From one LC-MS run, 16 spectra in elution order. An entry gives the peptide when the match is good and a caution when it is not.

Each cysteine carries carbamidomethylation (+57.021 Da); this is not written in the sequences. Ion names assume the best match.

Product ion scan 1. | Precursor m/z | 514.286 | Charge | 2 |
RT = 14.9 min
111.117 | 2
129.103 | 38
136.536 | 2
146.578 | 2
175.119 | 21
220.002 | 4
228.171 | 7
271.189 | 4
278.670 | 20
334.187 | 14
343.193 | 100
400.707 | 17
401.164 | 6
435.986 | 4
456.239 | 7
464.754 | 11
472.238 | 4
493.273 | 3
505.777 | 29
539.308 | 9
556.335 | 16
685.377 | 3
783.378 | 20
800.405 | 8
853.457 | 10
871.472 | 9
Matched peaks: y1 +R = 175.12, y4 +PQR = 556.34, y4^2+ = 278.67, y5 +E = 685.38, y6 +D = 800.41, y6^2+ = 400.71, y7^2+ +K = 464.75, b2 +VK = 228.17, b4 +DE = 472.24, b7 +PQR = 853.46, y4-NH3 = 539.31, y5-H2O^2+ = 334.19, y6-NH3 = 783.38, y7-NH3^2+ = 456.24, p-NH3^2+ = 505.78
Candidates:
1. VKDEPQRR [0.99]

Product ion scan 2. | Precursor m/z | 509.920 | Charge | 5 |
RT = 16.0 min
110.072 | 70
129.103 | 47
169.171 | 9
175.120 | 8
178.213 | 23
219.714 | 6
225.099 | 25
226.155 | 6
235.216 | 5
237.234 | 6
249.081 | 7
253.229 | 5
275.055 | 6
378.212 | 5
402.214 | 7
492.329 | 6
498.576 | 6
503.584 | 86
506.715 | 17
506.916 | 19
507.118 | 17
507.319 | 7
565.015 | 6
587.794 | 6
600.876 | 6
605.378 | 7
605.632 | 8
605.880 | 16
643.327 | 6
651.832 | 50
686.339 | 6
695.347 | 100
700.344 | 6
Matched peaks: no ion series assigned
Candidates: not identified

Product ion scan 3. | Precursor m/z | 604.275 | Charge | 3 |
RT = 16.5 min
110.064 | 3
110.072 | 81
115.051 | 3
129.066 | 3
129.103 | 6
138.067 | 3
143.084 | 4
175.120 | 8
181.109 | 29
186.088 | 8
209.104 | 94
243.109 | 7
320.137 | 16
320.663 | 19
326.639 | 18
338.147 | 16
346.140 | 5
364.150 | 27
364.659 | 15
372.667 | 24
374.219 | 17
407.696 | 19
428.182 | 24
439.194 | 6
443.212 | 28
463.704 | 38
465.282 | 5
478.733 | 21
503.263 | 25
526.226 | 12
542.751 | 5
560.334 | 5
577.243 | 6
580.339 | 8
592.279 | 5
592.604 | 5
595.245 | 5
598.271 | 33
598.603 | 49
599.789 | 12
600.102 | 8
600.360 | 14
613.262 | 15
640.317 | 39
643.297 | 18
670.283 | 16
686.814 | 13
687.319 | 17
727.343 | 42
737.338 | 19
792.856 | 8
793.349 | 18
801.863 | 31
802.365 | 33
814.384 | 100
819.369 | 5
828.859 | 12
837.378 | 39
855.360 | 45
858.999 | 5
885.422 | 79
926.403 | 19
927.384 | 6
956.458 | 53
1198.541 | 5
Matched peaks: y1 +R = 175.12, y7 = 885.42, y7^2+ = 443.21, y8 +A = 956.46, y8^2+ = 478.73, b8 = 855.36, b9 +A = 926.40, p-H2O^3+ = 598.27, p-NH3^3+ = 598.60
Candidates:
1. EEPGDAQQAPPNTDWR [0.55]

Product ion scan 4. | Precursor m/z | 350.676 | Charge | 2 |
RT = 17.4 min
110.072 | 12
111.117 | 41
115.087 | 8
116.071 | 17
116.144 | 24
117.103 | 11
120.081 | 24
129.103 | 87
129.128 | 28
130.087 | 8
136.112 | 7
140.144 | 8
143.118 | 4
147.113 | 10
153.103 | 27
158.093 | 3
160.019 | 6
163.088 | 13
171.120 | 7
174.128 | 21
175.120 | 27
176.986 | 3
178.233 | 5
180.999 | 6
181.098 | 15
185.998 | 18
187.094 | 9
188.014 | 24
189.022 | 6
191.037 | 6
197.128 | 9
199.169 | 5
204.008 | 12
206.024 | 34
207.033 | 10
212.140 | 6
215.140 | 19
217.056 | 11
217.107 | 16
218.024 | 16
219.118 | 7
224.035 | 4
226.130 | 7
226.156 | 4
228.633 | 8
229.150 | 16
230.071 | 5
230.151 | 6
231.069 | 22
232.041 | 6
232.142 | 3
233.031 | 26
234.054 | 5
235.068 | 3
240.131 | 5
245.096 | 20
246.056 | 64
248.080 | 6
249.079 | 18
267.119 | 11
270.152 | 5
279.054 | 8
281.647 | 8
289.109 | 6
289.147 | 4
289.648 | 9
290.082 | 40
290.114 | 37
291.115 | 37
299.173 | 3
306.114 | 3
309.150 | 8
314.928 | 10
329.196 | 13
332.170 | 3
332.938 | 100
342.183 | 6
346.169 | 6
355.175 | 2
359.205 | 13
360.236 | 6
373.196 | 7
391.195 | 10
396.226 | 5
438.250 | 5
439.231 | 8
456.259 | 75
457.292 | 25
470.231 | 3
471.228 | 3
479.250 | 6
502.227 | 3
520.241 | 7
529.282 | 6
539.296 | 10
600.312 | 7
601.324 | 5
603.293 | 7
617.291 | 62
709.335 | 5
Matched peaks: no ion series assigned
Candidates: unknown

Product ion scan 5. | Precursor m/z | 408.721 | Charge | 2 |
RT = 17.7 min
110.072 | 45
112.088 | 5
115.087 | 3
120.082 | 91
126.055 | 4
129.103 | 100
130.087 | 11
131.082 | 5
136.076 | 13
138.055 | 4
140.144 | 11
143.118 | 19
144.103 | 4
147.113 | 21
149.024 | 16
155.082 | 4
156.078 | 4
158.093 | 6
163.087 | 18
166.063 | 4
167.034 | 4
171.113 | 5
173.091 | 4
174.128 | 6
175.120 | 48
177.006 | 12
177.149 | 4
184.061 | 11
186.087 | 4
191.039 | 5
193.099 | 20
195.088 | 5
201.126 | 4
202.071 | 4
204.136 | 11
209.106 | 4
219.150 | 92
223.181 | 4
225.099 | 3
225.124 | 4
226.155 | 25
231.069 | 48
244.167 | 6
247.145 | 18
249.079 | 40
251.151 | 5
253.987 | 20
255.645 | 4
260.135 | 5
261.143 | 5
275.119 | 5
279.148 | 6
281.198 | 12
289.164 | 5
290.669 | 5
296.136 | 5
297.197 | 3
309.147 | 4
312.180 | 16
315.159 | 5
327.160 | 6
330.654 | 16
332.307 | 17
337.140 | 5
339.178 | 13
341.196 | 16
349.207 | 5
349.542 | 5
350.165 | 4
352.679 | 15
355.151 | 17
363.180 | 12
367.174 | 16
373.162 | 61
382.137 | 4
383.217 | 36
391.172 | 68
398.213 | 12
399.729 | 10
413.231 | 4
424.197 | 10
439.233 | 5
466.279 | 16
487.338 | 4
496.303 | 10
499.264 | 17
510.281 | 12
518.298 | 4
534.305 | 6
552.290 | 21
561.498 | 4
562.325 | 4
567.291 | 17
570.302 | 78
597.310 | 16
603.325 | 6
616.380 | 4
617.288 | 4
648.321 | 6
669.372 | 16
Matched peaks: y1 +K = 147.11, y2 +G = 204.14, y3 +H = 341.20, y4 +G = 398.21, y5 +T = 499.26, y6 +A = 570.30, y7 +V = 669.37, b2 +FV = 247.15, y1-H2O = 129.10, y1-NH3 = 130.09, y6-H2O = 552.29, a2 = 219.15, internal TGH = 296.14, internal ATGH = 367.17, H immonium = 110.07, F immonium = 120.08
Candidates:
1. FVATGHGK [0.99]

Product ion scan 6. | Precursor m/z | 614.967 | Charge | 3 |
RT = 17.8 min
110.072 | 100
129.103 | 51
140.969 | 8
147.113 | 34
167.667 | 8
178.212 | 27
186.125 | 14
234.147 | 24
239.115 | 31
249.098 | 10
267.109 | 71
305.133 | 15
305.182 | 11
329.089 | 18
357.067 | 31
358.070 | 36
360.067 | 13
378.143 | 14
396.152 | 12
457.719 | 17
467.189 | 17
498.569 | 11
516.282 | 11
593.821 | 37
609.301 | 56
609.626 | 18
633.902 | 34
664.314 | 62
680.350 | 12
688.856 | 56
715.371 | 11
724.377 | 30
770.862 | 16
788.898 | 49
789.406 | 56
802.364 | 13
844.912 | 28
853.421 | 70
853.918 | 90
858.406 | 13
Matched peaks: y1 +K = 147.11, y2 +S = 234.15, y3 +A = 305.18, y5 +PN = 516.28, y13^2+ = 688.86, y14^2+ +A = 724.38, y15^2+ +E = 788.90, y16^2+ +E = 853.42, b2 +HE = 267.11, b3 +E = 396.15, b4 +A = 467.19, b8^2+ = 457.72, b12^2+ = 664.31, y1-H2O = 129.10, y13-NH3^2+ = 680.35, y14-H2O^2+ = 715.37, y16-NH3^2+ = 844.91, b2-H2O = 249.10, b3-H2O = 378.14, a2 = 239.12, p-NH3^3+ = 609.30, H immonium = 110.07, y15^2+ iso1 = 789.41, y16^2+ iso1 = 853.92
Candidates:
1. HEEAPGHRPTTNPNASK [0.99]

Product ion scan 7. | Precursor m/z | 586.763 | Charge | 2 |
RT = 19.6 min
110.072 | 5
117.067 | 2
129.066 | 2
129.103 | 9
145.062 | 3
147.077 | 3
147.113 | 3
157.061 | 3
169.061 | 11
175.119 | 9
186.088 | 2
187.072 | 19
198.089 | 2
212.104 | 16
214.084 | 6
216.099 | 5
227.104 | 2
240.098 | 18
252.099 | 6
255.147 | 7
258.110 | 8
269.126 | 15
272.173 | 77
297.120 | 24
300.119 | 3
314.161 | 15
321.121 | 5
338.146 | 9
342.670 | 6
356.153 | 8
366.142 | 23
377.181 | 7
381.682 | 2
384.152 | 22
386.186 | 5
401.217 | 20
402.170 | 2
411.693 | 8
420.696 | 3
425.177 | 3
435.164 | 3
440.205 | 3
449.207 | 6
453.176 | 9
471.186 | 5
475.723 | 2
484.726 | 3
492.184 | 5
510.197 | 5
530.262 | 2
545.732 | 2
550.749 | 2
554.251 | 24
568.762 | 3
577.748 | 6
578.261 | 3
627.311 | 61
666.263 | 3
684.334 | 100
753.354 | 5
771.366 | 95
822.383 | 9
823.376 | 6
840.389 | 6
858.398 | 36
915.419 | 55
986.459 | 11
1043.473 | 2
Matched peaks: y1 +R = 175.12, y2 +P = 272.17, y3 +E = 401.22, y4 +E = 530.26, y5 +P = 627.31, y6 +G = 684.33, y6^2+ = 342.67, y7 +S = 771.37, y7^2+ = 386.19, y8 +S = 858.40, y9 +G = 915.42, y10 +A = 986.46, y11 +G = 1043.47, b2 +EG = 187.07, b3 +A = 258.11, y2-NH3 = 255.15, y7-H2O = 753.35, y7-H2O^2+ = 377.18, y8-H2O = 840.39, y8-H2O^2+ = 420.70, y9-H2O^2+ = 449.21, y10-H2O^2+ = 484.73, b2-H2O = 169.06, b3-H2O = 240.10, b4-H2O = 297.12, b5-H2O = 384.15, b6-H2O = 471.19, internal GS-CO = 117.07, internal GA = 129.07, internal GS = 145.06, internal GAG = 186.09, internal AGS-H2O = 198.09, internal AGS = 216.10, internal PE = 227.10
Candidates:
1. EGAGSSGPEEPR [0.99]

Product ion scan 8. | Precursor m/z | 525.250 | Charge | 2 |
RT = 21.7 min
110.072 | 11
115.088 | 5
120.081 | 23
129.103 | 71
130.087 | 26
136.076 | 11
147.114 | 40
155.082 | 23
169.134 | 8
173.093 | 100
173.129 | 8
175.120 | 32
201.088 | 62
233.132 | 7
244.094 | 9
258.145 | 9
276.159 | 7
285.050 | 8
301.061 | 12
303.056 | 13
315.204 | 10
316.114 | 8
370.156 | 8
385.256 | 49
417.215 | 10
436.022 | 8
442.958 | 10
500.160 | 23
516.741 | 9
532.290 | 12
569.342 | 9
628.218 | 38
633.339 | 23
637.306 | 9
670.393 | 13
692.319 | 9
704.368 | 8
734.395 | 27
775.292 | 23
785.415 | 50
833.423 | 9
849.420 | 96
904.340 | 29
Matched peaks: y1 +R = 175.12, y3 +PI = 385.26, y4 +M[+15.9949] = 532.29, y5 +T = 633.34, y6 +T = 734.40, y7 +D = 849.42, b2 +AE = 201.09, b3 +D = 316.11, y5-CH4SO = 569.34, y6-CH4SO = 670.39, y7-CH4SO = 785.42, a2 = 173.09, p-NH3^2+ = 516.74
Candidates:
1. AEDTTM[+15.9949]PIR [0.99]

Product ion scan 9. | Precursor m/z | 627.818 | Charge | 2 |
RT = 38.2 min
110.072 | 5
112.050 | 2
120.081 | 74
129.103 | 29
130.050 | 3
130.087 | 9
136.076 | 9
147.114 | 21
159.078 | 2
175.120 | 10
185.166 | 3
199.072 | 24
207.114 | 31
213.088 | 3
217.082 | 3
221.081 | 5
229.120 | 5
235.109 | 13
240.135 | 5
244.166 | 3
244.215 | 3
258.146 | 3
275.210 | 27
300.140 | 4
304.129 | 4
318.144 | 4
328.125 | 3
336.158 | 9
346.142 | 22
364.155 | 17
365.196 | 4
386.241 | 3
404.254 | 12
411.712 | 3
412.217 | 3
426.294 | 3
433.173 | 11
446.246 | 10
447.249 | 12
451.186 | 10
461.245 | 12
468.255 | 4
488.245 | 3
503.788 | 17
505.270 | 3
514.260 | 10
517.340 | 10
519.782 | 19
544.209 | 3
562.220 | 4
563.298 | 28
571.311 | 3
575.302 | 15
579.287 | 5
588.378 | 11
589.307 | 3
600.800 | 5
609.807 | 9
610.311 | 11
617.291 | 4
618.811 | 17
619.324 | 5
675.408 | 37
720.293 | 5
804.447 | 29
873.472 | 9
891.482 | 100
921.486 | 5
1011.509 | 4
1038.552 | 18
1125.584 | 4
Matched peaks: y1 +K = 147.11, y2 +K = 275.21, y3 +E = 404.25, y4 +L = 517.34, y5 +A = 588.38, y6 +S = 675.41, y7 +E = 804.45, y8 +S = 891.48, y8^2+ = 446.25, y9 +F = 1038.55, y9^2+ = 519.78, y10 +S = 1125.58, y10^2+ = 563.30, b1 +[+42.0106]-S = 130.05, b2 +S = 217.08, b3 +F = 364.16, b4 +S = 451.19, y1-H2O = 129.10, y1-NH3 = 130.09, y3-H2O = 386.24, y8-H2O = 873.47, b2-H2O = 199.07, b3-H2O = 346.14, b4-H2O = 433.17, b5-H2O = 562.22, b7-H2O = 720.29, a3 = 336.16, p-H2O^2+ = 618.81, internal SA = 159.08, internal SF-CO = 207.11, internal SF = 235.11, internal EK-H2O = 240.14, internal EK = 258.15, F immonium = 120.08
Candidates:
1. [+42.0106]-SSFSESALEKK [0.90]

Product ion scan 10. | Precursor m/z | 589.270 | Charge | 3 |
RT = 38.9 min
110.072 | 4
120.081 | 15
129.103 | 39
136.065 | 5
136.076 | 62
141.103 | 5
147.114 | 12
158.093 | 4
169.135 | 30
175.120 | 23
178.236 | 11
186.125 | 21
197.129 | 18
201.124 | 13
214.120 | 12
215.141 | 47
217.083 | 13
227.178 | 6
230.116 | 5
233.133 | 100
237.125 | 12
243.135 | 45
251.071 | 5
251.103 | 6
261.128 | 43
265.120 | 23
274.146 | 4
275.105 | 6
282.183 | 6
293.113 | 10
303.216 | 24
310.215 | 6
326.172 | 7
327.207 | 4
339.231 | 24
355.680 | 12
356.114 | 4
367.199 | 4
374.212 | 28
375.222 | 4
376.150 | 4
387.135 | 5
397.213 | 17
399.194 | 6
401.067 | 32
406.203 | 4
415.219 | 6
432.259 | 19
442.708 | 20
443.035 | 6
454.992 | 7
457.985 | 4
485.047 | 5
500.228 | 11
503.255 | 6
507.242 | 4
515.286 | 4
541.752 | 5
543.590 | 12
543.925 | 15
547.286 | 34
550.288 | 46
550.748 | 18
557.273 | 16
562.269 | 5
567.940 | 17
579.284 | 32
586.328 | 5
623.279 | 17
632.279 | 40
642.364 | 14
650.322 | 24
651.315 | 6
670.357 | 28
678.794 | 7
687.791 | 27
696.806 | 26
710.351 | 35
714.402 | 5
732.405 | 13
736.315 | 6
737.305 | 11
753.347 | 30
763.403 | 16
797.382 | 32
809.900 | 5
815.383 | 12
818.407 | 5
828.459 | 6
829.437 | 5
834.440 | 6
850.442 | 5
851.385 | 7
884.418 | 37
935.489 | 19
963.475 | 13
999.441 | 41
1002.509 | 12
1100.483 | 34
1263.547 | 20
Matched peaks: y1 +R = 175.12, y2 +K = 303.22, y3 +E = 432.26, y4 +D = 547.29, y4^2+ = 274.15, y5 +Y = 710.35, y5^2+ = 355.68, y6 +S = 797.38, y6^2+ = 399.19, y7 +S = 884.42, y7^2+ = 442.71, y8 +D = 999.44, y8^2+ = 500.23, y9 +T = 1100.48, y9^2+ = 550.75, y10 +Y = 1263.55, y10^2+ = 632.28, y11^2+ +E = 696.81, y12^2+ +L = 753.35, b2 +M[+15.9949]L = 261.13, b3 +L = 374.21, b4 +E = 503.26, y1-NH3 = 158.09, y10-H2O^2+ = 623.28, y11-H2O^2+ = 687.79, b2-CH4SO = 197.13, b3-CH4SO = 310.22, a2 = 233.13, p-CH4SO^3+ = 567.94, internal LE-CO = 215.14, internal TD = 217.08, internal LL = 227.18, internal YT-CO = 237.13, internal LE = 243.14, internal SY = 251.10, internal YT = 265.12, internal EY-H2O = 275.11, internal EY = 293.11, Y immonium = 136.08
Candidates:
1. M[+15.9949]LLEYTDSSYDEKR [0.99]

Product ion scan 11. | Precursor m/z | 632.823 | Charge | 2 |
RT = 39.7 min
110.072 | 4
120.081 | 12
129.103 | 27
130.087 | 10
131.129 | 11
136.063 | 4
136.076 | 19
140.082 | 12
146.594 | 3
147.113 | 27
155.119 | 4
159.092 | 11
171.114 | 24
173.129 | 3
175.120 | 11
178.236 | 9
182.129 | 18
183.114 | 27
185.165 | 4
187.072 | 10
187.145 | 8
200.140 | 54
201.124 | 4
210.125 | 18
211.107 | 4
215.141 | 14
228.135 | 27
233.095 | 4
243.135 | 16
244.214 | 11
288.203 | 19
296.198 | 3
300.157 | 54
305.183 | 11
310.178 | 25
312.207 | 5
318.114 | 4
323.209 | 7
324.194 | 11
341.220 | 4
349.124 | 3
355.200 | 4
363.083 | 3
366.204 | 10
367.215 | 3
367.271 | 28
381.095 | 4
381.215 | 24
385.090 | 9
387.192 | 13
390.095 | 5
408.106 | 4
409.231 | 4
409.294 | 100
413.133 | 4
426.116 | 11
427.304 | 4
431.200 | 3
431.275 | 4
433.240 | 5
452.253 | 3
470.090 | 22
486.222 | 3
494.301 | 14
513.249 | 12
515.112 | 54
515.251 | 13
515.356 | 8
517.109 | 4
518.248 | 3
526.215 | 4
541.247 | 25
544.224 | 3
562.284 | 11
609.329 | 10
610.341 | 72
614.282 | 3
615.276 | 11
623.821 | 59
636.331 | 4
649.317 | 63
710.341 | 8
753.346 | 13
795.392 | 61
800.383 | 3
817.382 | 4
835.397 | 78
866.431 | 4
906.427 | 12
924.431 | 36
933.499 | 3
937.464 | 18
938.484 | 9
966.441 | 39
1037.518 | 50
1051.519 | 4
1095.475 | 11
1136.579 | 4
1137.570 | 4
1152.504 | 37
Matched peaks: y1 +K = 147.11, y2 +Y = 310.18, y3 +A = 381.22, y4 +I = 494.30, y5 +D = 609.33, y7 +GE = 795.39, y8 +E = 924.43, y9 +L = 1037.52, y10 +V = 1136.58, b2 +QV = 228.14, b3 +L = 341.22, y1-H2O = 129.10, y1-NH3 = 130.09, y8-H2O = 906.43, b2-H2O = 210.13, b2-NH3 = 211.11, b3-H2O = 323.21, b3-NH3 = 324.19, b4-H2O = 452.25, b7-H2O = 753.35, b8-H2O = 866.43, b9-H2O = 937.46, a2 = 200.14, p-H2O^2+ = 623.82, internal LEG = 300.16, Y immonium = 136.08
Candidates:
1. QVLEGEDIAYK [0.99]

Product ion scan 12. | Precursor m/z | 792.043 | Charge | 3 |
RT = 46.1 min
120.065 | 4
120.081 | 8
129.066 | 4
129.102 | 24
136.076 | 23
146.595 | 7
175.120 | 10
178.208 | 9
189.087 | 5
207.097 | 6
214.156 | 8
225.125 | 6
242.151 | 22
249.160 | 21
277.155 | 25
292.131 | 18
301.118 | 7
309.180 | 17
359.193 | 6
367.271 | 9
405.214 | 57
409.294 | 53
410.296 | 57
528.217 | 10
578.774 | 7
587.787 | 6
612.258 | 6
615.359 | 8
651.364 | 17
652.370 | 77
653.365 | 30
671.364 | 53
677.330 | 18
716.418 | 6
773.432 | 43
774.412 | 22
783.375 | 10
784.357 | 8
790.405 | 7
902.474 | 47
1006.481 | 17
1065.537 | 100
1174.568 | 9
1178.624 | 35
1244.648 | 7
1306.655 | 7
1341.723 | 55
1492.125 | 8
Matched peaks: y1 +T = 120.07, y2 +S = 207.10, y6 = 677.33, y7 +L = 790.41, y9 +SE = 1006.48, y11 +PA = 1174.57, y11^2+ = 587.79, b4 = 359.19, y2-H2O = 189.09
Candidates:
1. GTISENQAVGAGDPASELRDQAST [0.90]

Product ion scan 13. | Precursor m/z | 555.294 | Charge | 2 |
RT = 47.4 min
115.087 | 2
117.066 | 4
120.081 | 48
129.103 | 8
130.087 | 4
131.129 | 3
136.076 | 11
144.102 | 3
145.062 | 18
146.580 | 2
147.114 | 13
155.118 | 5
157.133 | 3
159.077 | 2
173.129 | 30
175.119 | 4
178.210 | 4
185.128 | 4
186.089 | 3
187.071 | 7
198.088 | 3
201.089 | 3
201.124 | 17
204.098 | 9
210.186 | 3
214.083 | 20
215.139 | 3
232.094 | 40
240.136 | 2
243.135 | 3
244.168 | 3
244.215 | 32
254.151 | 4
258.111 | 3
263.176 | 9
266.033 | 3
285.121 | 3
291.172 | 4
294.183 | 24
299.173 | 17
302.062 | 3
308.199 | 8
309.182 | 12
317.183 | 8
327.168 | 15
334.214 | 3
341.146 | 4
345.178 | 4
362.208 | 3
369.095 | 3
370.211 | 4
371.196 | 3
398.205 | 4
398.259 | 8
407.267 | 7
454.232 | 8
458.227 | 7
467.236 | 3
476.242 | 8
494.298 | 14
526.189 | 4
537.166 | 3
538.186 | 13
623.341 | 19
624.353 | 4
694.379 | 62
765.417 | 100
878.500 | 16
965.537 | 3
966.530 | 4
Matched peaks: y1 +K = 147.11, y2 +F = 294.18, y3 +I = 407.27, y4 +S = 494.30, y5 +E = 623.34, y6 +A = 694.38, y7 +A = 765.42, y8 +L = 878.50, y9 +S = 965.54, b2 +SG = 145.06, b3 +S = 232.09, b4 +L = 345.18, y1-H2O = 129.10, y1-NH3 = 130.09, b3-H2O = 214.08, b4-H2O = 327.17, b5-H2O = 398.21, a2 = 117.07, a3 = 204.10, a4 = 317.18, internal LA-CO = 157.13, internal SL-CO = 173.13, internal LA = 185.13, internal AE = 201.09, internal SL = 201.12, F immonium = 120.08
Candidates:
1. SGSLAAESIFK [0.99]

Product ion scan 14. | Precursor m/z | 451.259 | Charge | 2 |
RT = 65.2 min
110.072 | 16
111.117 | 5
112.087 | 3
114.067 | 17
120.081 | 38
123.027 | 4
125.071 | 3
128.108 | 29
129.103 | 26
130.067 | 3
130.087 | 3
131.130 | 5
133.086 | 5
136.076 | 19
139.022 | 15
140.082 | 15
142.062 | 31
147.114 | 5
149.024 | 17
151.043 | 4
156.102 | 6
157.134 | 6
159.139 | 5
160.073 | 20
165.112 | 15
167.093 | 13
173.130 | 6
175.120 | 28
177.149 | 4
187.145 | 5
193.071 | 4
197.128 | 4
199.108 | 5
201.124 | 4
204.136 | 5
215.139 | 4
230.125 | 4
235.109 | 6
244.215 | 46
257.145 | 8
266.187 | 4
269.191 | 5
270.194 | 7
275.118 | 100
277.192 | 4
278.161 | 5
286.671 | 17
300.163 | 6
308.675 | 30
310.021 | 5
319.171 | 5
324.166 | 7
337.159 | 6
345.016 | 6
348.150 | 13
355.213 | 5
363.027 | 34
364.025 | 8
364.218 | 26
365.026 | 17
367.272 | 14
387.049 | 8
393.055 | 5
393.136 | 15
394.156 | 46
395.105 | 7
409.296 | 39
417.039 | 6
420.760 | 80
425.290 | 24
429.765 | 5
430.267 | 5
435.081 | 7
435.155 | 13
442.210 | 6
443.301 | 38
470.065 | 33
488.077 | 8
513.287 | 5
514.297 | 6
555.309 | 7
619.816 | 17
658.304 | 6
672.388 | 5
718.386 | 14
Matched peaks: no ion series assigned
Candidates: no reliable match

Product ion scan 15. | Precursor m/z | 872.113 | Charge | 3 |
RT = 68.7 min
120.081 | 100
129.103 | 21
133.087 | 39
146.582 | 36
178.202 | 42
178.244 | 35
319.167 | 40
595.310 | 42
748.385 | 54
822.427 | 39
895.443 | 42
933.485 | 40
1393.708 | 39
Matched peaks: y5 = 595.31, y7 +QV = 822.43, b8 = 748.39, b9 +F = 895.44, b15 = 1393.71, y1-H2O = 129.10, y8-NH3 = 933.49, F immonium = 120.08
Candidates:
1. LHGGTPANFLDVGGGATVQQVTEAFK [0.60]

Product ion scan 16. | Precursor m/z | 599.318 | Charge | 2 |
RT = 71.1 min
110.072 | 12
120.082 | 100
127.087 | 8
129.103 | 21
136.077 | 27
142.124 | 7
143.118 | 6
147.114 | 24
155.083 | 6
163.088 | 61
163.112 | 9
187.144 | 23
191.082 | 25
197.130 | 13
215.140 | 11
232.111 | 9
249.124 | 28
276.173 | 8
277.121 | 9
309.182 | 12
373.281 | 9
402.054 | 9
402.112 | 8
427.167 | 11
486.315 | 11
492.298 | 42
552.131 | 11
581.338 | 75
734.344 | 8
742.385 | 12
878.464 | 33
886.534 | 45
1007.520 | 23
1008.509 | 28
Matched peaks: no ion series assigned
Candidates: no peptide assigned

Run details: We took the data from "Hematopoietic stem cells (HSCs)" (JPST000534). The material is from Mus musculus. The study separates dormant and active mouse hematopoietic stem cells using a G0 marker and examines how basal cytoplasmic calcium regulates dormancy. Proteomic runs of hematopoietic stem cells were acquired. Conditions of this sample: material: hematopoietic stem cells. Enzyme: trypsin. The peptides were measured on Orbitrap Fusion Lumos.